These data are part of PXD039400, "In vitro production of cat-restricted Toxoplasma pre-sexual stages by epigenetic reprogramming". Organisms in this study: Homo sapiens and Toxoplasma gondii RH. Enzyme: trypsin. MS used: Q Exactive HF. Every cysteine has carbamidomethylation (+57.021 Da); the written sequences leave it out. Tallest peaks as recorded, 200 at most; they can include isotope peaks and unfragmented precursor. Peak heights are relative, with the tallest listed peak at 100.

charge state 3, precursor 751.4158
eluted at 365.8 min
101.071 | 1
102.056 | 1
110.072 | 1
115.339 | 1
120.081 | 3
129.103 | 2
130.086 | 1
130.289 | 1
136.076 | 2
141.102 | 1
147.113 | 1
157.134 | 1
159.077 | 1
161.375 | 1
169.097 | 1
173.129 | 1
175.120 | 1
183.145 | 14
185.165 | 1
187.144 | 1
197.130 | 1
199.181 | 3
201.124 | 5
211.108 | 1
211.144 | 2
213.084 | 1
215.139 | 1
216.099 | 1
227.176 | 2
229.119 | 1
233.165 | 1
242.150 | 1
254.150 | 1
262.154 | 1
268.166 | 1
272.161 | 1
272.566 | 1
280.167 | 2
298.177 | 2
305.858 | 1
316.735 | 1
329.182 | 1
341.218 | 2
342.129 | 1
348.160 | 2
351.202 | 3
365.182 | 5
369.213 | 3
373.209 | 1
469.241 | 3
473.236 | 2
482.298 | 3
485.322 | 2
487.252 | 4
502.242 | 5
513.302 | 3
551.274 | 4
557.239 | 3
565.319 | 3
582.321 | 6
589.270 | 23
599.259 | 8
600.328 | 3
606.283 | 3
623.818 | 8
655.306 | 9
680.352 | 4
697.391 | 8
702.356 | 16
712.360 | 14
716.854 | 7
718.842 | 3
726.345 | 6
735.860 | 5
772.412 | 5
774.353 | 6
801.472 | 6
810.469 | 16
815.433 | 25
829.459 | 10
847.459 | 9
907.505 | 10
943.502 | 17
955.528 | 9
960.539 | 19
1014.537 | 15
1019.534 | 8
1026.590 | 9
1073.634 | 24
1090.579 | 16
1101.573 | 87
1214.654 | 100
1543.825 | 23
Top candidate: EVPLSALTNILSAQLISHW(diox)K
Certainty: 70%
Alternatives: none found
Neutral mass: 2251.226 Da
Assigned peaks: 101.071 = immonium Q, 102.056 = a1, 110.072 = immonium H, 129.103 = y1-H2O, 130.086 = y1-NH3, 147.113 = y1, 159.077 = int SA, 187.144 = int LT-CO, 197.130 = int VP, 199.181 = int IL-CO, 201.124 = a2, 211.108 = b2-H2O, 211.144 = int PL, 215.139 = int LT, 216.099 = int TN, 227.176 = int IL, 229.119 = b2, 242.150 = int QL, 254.150 = int LSA-H2O, 272.161 = int LSA, 298.177 = a3, 329.182 = int LTN, 341.218 = int NIL, 348.160 = y2-NH3, 365.182 = y2, 369.213 = int PLSA, 373.209 = int SALT, 482.298 = int PLSAL, 502.242 = y3, 589.270 = y4, 702.356 = y5, 943.502 = y7, 955.528 = y17-NH3(2+), 1014.537 = y8, 1101.573 = y9, 1214.654 = y10